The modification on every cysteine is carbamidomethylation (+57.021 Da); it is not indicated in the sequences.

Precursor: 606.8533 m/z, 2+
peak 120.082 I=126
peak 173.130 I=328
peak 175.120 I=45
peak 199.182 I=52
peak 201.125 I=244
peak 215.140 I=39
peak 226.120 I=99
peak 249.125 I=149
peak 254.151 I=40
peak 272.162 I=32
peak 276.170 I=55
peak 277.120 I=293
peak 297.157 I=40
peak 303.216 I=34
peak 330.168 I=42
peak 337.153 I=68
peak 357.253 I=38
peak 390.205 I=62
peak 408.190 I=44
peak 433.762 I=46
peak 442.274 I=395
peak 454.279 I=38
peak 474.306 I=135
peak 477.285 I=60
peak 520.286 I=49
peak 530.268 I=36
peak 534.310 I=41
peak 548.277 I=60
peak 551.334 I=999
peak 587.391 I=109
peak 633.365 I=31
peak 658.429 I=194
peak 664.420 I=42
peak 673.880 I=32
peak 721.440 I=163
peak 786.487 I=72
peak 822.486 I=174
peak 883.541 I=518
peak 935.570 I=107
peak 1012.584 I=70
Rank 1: SLEPQALSVLR
Estimated probability: 99%
Modifications: none | Molecular formula: C53H93N15O17 | Intensity explained: 46% | Bonds covered: 7 of 10 | Protein match: Glycerol kinase 2 (GK2, Q14410) | Position in protein: 473-483 | Species: Homo sapiens | Measured neutral mass: 1211.692 Da | Stretches of unproven order: S1-L2, S8-L10
What each peak is: a2 173.130, y1 175.120, b2 201.125, int PQ 226.120, int ALS-H2O 254.151, int ALS 272.162, int PQA 297.157, b3 330.168, y8-NH3++ 433.762, y8++ 442.274, y4 474.306, y5 587.391, y6 658.429, y7 786.487, y8 883.541, y9 1012.584

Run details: Biological source: Homo sapiens. Tandem mass spectra were obtained by HCD.